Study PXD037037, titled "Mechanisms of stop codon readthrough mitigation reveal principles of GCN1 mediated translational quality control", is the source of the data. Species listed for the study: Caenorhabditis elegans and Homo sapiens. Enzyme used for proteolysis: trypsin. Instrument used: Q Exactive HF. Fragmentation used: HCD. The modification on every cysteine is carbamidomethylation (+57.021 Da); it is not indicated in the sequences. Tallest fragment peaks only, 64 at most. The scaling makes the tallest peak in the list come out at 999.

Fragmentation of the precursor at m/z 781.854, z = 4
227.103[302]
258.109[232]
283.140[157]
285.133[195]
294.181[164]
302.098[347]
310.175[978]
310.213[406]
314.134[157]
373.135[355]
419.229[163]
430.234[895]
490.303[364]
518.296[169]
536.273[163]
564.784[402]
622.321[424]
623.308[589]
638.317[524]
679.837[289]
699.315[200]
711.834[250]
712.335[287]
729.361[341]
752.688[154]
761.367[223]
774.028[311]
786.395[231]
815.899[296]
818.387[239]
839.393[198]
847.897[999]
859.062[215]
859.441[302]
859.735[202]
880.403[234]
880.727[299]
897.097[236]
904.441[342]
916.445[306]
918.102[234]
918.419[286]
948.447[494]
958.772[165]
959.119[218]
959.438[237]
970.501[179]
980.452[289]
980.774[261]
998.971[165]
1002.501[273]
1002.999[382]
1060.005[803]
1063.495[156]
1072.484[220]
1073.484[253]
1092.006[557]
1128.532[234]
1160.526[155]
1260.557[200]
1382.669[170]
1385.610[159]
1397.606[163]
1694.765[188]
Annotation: b3 258.109 | int(DAD) 302.098 | b4 373.135 | y7²⁺ 430.234 | y9²⁺ 536.273 | y10²⁺ 564.784 | y11²⁺ 638.317 | y12-CH4SO²⁺ 679.837 | y12²⁺ 711.834 | y12²⁺+i 712.335 | y13²⁺ 761.367 | y20³⁺ 774.028 | y14-CH4SO²⁺ 786.395 | y14²⁺ 818.387 | y23³⁺ 880.403 | y16-CH4SO²⁺ 916.445 | y24³⁺ 918.102 | y16²⁺ 948.447 | y17²⁺ 998.971 | y19-CH4SO²⁺ 1060.005 | y18²⁺ 1063.495 | y19²⁺ 1092.006 | y20-CH4SO²⁺ 1128.532 | y20²⁺ 1160.526 | b26²⁺ 1397.606
Sequences that fit:
- ADADLGDFHGETPYNVM[+15.9949]FGPDICGPTRR (prob. 99%)
Modifications: oxidation on M17
Bonds covered: 16 of 27
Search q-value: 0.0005
Species: Caenorhabditis elegans
Observed mass: 3123.387 Da
Order not shown by the fragments: A1-A3, G6-F8, P13-Y14, P20-D21, I22-T26